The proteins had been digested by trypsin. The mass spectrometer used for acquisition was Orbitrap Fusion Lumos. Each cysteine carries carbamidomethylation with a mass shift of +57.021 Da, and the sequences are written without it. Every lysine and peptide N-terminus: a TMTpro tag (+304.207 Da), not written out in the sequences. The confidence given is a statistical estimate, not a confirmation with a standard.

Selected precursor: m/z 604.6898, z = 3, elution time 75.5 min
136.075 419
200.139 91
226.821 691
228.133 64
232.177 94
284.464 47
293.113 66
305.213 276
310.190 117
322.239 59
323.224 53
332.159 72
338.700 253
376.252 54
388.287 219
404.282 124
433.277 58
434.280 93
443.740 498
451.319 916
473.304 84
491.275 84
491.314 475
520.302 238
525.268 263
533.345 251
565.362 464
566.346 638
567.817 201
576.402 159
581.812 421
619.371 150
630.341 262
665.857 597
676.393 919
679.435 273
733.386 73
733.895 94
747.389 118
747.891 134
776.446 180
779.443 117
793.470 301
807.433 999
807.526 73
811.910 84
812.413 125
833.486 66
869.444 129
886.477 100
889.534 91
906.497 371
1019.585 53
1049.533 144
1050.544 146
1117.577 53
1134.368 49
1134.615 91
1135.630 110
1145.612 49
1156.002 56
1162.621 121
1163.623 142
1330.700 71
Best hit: SQVGMVLNLDK - almost certain
Calculated monoisotopic mass: 1811.0472 Da
Intensity explained: 40%
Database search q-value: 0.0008
Measured neutral mass: 1811.048 Da
Stretches of unproven order: S1-Q2
Explained peaks:
whole tag: 305.21
y1: 451.32
b2: 520.30
y2: 566.35
b3: 619.37
b4: 676.39
y3: 679.44
y4-17: 776.45
a5: 779.44
y4: 793.47
b5: 807.43
y5-17: 889.53
b6: 906.50
b7: 1019.59
Another precursor seems to contribute: RYFDYIPAYENLNK, 4+, precursor 604.33. Ions: y2 565.36, b4 886.48, b5 1049.53, b6 1162.62, b8 1330.70